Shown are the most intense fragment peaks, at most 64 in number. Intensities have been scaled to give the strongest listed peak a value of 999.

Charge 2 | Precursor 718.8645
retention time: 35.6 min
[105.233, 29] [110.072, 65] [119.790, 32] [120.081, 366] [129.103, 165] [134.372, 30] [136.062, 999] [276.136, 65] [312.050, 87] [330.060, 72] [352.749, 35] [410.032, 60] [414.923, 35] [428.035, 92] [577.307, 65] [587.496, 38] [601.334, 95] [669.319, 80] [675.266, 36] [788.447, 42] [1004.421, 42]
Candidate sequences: {"GAFVSQVM[+15.9949]PGSAAAK": "weak"}
Fragment assignments: 120.081: imm. F, 129.103: y(1)-H2O, 601.334: y(7), 276.136: b(3)

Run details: Protein cleavage by trypsin.